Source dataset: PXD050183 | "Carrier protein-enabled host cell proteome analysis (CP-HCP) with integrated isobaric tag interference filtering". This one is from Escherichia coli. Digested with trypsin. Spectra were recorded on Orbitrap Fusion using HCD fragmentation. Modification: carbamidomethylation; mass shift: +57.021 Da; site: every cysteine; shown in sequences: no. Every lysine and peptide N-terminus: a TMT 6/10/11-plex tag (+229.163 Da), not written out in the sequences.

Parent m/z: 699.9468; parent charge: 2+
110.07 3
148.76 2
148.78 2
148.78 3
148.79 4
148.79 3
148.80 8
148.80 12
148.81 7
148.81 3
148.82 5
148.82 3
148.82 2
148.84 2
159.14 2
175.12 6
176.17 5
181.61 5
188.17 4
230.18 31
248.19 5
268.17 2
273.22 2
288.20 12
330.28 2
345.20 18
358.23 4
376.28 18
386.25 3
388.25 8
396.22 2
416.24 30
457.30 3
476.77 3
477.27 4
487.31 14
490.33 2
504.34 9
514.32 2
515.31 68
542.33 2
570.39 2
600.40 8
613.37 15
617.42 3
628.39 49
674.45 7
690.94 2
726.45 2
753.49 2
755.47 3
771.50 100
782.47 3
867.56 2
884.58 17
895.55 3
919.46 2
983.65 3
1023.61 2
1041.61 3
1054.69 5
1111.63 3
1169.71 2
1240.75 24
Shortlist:
1. DAVIPGLQK (very strong, 99%)
Modifications: only the fixed ones
Matched intensity: 64%
Protein match: Protein YihD (yihD, P0ADQ1)
Protein positions: 62-70
Precursor neutral mass: 1397.879 Da
Stretches of unproven order: none
Fragment matches: 268.17 [internal IPG] | 345.20 [b1] | 376.28 [y1] | 386.25 [y5^2] | 388.25 [a2] | 416.24 [b2] | 487.31 [a3] | 504.34 [y2] | 515.31 [b3] | 600.40 [y3-17] | 617.42 [y3] | 628.39 [b4] | 674.45 [y4] | 690.94 [precursor-18^2] | 771.50 [y5] | 782.47 [b6] | 867.56 [y6-17] | 884.58 [y6] | 895.55 [b7] | 983.65 [y7] | 1023.61 [b8] | 1054.69 [y8]